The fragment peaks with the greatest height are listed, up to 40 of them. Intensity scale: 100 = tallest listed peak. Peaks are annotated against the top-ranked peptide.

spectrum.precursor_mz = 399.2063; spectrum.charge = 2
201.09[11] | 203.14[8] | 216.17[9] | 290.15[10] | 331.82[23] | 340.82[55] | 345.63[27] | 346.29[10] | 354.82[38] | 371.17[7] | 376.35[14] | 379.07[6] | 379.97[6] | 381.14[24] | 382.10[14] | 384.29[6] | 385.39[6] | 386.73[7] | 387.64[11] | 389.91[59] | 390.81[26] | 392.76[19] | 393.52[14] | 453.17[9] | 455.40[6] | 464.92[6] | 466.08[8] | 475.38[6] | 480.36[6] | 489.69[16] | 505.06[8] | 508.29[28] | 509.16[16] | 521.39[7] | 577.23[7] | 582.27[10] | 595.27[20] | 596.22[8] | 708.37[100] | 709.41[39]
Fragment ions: [(203.14, "y2"), (290.15, "y3"), (453.17, "y4"), (582.27, "y5"), (216.17, "b2"), (508.29, "b4"), (595.27, "b5"), (708.37, "b6"), (354.82, "b6 2+"), (577.23, "b5-H2O"), (389.91, "precursor-H2O 2+"), (596.22, "b5 M+1"), (709.41, "b6 M+1")]
Candidate sequences: {"SKEYSIA": 0.99}
PTMs: none
Elemental formula: C35H56N8O13
Theoretical neutral mass: 796.3967 Da
Precursor mass error: +1.7 ppm
Intensity explained: 48%
Backbone bonds with an ion: 5 of 6
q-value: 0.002
Specificity: one end was not made by the enzyme
Order not shown by the fragments: S1-K2

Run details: Recorded for this sample: run type: standard; material: synthetic tryptic peptide pool. The measurements used Orbitrap Fusion ETD as the mass spectrometer and CID for fragmentation. Fragment m/z values are accurate only to about 0.5. The peptides are synthetic standards.